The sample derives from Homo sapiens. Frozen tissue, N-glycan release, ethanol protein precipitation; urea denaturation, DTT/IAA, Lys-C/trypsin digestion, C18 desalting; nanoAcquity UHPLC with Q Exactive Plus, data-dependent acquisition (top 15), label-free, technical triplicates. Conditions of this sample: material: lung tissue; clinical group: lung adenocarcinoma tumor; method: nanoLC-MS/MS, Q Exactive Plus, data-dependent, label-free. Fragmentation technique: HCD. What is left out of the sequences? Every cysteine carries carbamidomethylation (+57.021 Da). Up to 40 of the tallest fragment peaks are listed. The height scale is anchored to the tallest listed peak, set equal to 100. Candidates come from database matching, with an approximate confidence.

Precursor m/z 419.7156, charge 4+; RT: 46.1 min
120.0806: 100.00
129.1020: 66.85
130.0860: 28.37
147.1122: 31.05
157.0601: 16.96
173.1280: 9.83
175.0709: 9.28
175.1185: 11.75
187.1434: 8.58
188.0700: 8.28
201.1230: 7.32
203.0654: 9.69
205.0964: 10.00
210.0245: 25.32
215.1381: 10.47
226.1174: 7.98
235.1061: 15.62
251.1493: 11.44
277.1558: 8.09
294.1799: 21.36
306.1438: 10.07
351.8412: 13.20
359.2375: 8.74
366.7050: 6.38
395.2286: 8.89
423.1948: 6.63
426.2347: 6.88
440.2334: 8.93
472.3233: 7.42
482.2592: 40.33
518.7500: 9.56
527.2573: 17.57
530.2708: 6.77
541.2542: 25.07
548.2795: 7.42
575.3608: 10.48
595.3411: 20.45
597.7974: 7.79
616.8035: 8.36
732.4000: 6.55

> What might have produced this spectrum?
SDKLHSEFHLSTFK
Probability: 99%

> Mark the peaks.
147.1122  y1
294.1799  y2
395.2286  y3
482.2592  y4
595.3411  y5
732.4000  y6
366.7050  y6²⁺
440.2334  y7²⁺
548.2795  y9²⁺
616.8035  y10²⁺
530.2708  y13³⁺
203.0654  b2
541.2542  b9²⁺
597.7974  b10²⁺
129.1020  y1-H2O
130.0860  y1-NH3
277.1558  y2-NH3
426.2347  b4-H2O
175.0709  a2
173.1280  internal LS-CO
201.1230  internal LS
251.1493  internal LH
527.2573  internal EFHL
120.0806  immonium F

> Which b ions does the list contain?
b2, b9 and b10.